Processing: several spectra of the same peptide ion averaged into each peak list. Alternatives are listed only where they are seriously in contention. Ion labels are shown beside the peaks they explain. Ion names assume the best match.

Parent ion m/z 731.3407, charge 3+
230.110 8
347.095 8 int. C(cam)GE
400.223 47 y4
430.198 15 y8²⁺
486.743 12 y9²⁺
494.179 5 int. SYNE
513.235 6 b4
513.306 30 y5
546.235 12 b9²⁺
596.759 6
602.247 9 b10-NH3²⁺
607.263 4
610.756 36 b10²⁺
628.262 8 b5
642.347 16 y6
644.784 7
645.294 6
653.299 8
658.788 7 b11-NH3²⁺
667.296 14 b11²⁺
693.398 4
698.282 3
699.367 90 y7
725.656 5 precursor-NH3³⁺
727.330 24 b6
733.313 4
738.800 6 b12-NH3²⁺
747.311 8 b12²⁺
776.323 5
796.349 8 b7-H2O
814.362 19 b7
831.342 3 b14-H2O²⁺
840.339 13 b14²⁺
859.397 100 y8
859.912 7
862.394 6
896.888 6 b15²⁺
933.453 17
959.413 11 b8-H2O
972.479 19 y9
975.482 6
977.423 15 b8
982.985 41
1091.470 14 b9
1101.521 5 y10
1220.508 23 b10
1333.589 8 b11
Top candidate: LDHFDVSYNELC(cam)GELPAGR (confident)
Modified residues: carbamidomethylation on C12 | Elemental formula: C95H142N26O32S | Calculated monoisotopic mass: 2191.0004 Da | Bond coverage: 12 of 18 | Order taken from the database: L1-F4, P16-R19

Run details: This sample is of Zea mays origin. Spectra were acquired by CID fragmentation.